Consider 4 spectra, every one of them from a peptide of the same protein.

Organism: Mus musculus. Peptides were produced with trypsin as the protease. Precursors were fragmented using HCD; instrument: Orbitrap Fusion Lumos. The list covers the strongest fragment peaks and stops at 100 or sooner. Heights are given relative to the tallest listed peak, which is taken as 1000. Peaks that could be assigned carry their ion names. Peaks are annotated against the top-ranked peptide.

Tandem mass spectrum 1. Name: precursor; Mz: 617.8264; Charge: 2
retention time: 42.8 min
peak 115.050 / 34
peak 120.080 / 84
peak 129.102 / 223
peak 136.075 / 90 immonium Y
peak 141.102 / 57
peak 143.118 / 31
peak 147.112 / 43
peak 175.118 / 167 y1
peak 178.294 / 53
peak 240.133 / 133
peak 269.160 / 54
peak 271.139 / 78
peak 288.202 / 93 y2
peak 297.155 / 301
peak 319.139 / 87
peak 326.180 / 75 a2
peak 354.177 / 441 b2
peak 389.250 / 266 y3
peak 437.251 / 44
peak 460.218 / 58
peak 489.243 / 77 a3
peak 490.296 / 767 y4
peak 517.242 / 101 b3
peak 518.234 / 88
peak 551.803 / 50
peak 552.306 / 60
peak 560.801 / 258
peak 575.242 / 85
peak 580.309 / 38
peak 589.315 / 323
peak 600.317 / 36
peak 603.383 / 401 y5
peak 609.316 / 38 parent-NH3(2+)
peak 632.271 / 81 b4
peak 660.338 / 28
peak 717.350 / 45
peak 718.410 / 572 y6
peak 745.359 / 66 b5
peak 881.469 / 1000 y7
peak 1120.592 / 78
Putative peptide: (pyro)-QK(gg)YDITTLR
Reliability: 99%

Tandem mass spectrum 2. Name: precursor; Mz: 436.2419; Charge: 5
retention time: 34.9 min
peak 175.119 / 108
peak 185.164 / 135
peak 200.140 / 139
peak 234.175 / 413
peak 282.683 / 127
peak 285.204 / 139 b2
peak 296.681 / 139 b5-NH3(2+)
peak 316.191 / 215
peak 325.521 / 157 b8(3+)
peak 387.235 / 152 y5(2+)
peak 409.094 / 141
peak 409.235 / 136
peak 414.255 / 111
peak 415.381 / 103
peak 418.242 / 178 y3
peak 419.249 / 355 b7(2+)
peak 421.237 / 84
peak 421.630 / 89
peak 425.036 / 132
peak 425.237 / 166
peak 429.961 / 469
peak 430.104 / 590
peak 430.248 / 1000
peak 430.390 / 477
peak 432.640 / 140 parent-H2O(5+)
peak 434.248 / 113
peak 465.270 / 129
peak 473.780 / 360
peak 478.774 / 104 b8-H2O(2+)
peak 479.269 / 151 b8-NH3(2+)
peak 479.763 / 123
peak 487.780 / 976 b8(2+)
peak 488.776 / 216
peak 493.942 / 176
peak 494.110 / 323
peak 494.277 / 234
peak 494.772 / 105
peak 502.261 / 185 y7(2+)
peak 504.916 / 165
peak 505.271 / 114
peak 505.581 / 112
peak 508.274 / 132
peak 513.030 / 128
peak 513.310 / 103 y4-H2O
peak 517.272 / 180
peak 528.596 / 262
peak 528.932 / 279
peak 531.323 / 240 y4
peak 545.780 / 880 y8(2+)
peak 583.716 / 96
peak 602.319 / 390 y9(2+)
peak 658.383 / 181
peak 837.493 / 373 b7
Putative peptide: RKPLNIDHLSDDK(gg)LRDK
Reliability: 95%
Alternatives: RKPLNIDHLSDDKLRDK(gg) - 5%
Localization is not certain.

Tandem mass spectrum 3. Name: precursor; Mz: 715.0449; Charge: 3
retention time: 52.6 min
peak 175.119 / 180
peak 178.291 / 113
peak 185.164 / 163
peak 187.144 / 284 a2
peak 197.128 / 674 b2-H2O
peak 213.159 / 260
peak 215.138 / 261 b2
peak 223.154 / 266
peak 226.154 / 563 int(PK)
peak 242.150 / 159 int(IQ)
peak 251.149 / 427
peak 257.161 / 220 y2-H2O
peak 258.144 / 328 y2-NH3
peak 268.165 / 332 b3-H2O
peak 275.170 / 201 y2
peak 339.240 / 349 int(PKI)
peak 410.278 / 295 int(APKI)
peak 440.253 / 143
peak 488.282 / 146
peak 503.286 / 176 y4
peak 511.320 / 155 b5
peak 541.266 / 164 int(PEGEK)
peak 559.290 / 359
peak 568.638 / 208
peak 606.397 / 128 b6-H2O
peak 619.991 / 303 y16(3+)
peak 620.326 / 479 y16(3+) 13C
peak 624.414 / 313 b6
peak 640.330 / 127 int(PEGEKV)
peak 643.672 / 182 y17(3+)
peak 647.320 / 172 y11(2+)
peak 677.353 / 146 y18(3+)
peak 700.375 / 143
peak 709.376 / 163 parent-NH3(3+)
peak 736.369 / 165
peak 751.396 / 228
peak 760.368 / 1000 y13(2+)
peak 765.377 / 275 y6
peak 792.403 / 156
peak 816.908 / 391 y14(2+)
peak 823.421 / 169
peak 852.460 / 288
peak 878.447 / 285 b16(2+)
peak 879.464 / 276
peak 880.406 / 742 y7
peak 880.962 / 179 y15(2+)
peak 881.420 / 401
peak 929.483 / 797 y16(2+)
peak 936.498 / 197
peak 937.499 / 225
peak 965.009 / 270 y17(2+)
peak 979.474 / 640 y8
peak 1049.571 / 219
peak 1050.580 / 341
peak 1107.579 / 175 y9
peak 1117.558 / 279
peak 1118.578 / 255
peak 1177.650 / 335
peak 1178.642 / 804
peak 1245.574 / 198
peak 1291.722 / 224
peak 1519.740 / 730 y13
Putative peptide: LTAPKIPEGEKVDFDDIQK
Reliability: 99%

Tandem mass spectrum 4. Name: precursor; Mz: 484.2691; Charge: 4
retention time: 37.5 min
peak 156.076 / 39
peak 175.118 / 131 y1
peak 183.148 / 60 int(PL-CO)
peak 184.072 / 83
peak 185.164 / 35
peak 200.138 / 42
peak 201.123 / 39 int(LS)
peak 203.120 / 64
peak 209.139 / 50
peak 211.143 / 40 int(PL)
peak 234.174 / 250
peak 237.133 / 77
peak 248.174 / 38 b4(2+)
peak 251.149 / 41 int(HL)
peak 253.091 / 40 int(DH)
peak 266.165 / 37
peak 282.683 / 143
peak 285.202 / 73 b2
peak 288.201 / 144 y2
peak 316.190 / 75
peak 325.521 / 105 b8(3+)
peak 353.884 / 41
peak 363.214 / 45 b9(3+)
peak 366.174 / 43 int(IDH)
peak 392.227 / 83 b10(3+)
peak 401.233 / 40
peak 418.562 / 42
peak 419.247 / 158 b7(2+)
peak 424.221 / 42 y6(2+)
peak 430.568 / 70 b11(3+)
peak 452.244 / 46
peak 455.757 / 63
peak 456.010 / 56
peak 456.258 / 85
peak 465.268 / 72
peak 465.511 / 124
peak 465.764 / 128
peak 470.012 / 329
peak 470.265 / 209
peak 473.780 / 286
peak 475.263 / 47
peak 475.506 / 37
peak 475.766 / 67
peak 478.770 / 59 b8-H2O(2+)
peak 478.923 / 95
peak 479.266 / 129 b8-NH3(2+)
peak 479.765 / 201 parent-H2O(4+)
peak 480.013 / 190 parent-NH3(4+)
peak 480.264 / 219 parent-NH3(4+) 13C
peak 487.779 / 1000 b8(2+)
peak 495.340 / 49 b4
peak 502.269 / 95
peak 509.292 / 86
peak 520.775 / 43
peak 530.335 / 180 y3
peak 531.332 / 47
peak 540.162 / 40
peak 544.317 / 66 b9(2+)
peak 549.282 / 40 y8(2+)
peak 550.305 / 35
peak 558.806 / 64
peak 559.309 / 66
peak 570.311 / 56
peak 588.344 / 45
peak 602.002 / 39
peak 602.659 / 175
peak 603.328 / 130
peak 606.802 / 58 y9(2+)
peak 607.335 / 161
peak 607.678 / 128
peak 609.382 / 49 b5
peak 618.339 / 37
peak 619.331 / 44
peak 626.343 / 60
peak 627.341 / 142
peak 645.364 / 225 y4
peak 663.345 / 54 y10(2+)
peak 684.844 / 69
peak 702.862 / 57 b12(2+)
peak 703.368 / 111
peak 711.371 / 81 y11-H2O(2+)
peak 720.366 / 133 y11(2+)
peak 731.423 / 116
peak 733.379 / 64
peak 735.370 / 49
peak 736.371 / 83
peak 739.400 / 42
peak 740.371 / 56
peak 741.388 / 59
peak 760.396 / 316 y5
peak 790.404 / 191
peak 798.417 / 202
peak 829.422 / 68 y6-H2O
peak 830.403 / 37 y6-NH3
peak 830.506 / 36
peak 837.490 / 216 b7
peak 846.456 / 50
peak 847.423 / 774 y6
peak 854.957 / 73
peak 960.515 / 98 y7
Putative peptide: RKPLNIDHLSDDK(gg)LR
Reliability: 99%

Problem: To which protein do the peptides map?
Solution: Troponin T, fast skeletal muscle (Tnnt3, Q9QZ47).

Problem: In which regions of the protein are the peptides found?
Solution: LTAPKIPEGEKVDFDDIQK (57-75), RKPLNIDHLSDDKLR (197-211), RKPLNIDHLSDDKLRDK (197-213), QKYDITTLR (238-246).

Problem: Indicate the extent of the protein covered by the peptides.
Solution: Coverage = 45/272 residues = 17%.